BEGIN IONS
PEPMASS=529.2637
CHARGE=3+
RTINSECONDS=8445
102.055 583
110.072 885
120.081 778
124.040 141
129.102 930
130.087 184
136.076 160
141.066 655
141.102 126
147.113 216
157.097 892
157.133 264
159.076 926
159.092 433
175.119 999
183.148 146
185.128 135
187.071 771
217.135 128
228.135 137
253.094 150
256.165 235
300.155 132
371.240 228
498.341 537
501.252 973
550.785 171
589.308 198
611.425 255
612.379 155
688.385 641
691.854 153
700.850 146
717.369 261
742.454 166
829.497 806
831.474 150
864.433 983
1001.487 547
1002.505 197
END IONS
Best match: GEEGLVHFQWLDR
Confidence in the match: 99%
PTMs: none; Molecular formula: C72H104N20O21; Error: +0.5 ppm; Share of listed intensity explained: 53%; Bond coverage: 7 of 12
Annotated peaks: 175.119 y1 | 864.433 y6 | 501.252 y7^2+ | 159.076 a2 | 110.072 Imm-H | 120.081 Imm-F | 187.071 b2 | 102.055 Imm-E | 1001.487 y7 | 159.092 Imm-W | 717.369 y5 | 589.308 y4 | 550.785 y8^2+ | 691.854 y11-NH3^2+ | 300.155 internal EGL

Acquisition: Proteins were digested with trypsin. Acquired on Q Exactive.